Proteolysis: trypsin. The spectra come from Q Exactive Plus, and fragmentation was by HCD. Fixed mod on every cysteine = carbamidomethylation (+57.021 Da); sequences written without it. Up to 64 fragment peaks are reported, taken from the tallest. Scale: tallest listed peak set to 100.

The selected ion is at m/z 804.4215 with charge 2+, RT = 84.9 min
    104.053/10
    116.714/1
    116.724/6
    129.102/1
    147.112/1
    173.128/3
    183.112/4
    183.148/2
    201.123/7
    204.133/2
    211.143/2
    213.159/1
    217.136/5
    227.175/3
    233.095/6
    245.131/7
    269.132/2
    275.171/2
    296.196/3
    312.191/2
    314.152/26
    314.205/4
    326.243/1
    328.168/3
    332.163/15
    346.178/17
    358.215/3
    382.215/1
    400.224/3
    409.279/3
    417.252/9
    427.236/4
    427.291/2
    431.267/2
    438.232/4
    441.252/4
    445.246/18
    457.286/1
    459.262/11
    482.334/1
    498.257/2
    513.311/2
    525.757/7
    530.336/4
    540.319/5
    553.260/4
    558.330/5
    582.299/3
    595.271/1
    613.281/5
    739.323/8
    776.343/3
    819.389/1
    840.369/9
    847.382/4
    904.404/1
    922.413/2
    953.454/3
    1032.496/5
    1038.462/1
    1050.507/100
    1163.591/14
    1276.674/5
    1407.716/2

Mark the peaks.
147.112 [y_1 +K], 204.133 [y_2 +G], 275.171 [y_3 +A], 438.232 [y_4 +Y], 553.260 [y_5 +D], 739.323 [y_7 +GE], 840.369 [y_8 +T], 953.454 [y_9 +L], 1050.507 [y_10 +P], 525.757 [y_10²⁺], 1163.591 [y_11 +L], 582.299 [y_11²⁺], 1276.674 [y_12 +L], 1407.716 [y_13 +M], 201.123 [b_2 +VT], 332.163 [b_3 +M], 445.246 [b_4 +L], 558.330 [b_5 +L], 129.102 [y_1-H2O], 1032.496 [y_10-H2O], 183.112 [b_2-H2O], 314.152 [b_3-H2O], 427.236 [b_4-H2O], 540.319 [b_5-H2O], 173.128 [a_2], 417.252 [a_4], 530.336 [a_5], 183.148 [int(LP-CO)], 211.143 [int(LP)], 217.136 [int(ML-CO)], 227.175 [int(LL)], 233.095 [int(TM)], 245.131 [int(ML)], 312.191 [int(PLT)], 328.168 [int(TML-H2O)], 346.178 [int(TML)], 358.215 [int(MLL)], 459.262 [int(TMLL)], 498.257 [int(PLTGE)], 613.281 [int(PLTGED)], 104.053 [imm. M]

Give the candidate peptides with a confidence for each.
VTMLLPLTGEDYAGK - near certain

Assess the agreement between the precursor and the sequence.
Computed m/z 804.4211, giving +0.5 ppm error.

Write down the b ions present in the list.
b2, b3, b4 and b5.

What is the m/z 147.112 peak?
m/z 147.112 = y_1; the last residue (K), charge 1+.

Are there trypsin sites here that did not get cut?
No.